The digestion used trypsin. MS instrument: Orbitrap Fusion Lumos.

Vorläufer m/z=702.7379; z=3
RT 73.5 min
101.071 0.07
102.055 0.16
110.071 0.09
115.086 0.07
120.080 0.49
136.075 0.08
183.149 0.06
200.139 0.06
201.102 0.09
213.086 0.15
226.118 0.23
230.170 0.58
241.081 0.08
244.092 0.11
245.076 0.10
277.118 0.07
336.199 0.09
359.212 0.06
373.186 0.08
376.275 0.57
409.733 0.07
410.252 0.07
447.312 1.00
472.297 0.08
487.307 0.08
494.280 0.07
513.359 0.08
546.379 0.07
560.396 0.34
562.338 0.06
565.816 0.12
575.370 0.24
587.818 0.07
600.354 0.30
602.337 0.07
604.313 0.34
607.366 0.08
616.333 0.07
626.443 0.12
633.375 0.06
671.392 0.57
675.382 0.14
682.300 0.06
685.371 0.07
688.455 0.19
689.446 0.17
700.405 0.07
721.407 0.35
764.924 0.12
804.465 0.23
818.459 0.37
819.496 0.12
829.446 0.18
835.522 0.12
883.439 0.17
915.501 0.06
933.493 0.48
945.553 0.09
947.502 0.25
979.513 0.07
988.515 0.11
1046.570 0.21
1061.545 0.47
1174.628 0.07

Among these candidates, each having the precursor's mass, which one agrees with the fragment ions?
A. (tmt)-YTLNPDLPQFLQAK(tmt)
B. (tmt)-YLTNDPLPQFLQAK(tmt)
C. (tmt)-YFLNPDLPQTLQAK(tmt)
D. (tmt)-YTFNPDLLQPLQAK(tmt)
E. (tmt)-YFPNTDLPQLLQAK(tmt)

A, namely (tmt)-YTLNPDLPQFLQAK(tmt). Ion matches (b and y): 11 for A, 9 for B, 5 for C, 5 for D and 4 for E.

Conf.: firm, 98%
Fragment annotation:
y2	447.312
cleaved tag	230.170
y1	376.275
immonium F	120.080
b6	933.493
b5	818.459
b4	721.407
y3	575.370
b7	1046.570
y4	688.455
y5	835.522
internal-PQF	373.186
immonium Y	136.075
b3	607.366
internal-PQFLQA	685.371
immonium Q	101.071
b2	494.280